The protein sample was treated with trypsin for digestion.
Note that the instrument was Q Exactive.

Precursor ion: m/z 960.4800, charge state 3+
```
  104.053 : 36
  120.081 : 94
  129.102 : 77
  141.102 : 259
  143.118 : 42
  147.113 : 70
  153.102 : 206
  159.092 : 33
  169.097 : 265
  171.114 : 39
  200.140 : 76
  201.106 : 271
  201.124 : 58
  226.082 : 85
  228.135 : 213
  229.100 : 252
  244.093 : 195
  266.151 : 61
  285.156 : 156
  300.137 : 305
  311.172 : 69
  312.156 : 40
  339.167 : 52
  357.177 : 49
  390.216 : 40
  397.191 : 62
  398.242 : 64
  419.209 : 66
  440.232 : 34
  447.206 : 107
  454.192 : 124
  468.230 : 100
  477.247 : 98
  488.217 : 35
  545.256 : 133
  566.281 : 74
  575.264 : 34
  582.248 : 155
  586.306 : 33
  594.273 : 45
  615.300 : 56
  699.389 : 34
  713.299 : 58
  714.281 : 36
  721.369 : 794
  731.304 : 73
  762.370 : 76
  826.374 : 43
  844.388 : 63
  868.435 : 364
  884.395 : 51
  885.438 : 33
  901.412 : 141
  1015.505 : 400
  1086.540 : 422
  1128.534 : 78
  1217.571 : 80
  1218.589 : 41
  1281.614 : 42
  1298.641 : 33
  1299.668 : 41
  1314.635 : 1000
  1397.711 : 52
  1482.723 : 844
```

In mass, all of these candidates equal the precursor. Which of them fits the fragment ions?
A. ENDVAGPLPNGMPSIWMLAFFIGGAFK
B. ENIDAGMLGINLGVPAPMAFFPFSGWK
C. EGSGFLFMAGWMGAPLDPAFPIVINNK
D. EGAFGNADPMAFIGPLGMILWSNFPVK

Option B, ENIDAGMLGINLGVPAPMAFFPFSGWK.

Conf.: 0.99
Matched peaks:
147.113	y(1)
390.216	y(3)
477.247	y(4)
721.369	y(6)
868.435	y(7)
1015.505	y(8)
1086.540	y(9)
1314.635	y(11)
1482.723	y(13)
244.093	b(2)
357.177	b(3)
731.304	b(7)
844.388	b(8)
901.412	b(9)
1128.534	b(11)
1298.641	b(13)
1397.711	b(14)
129.102	y(1)-H2O
226.082	b(2)-H2O
339.167	b(3)-H2O
454.192	b(4)-H2O
582.248	b(6)-H2O
713.299	b(7)-H2O
714.281	b(7)-NH3
826.374	b(8)-H2O
1281.614	b(13)-NH3
141.102	PA-CO internal
143.118	LG-CO internal
169.097	PA internal
171.114	LG internal
200.140	NI-CO internal
201.106	PM-CO internal
228.135	NI internal
229.100	PM internal
266.151	PAP internal
285.156	GIN internal
300.137	APM internal
397.191	PAPM internal
398.242	LGIN internal
447.206	PMAF internal
468.230	PAPMA internal
575.264	PFSGW internal
594.273	PMAFF internal
615.300	PAPMAF internal
104.053	imm(M)
120.081	imm(F)
159.092	imm(W)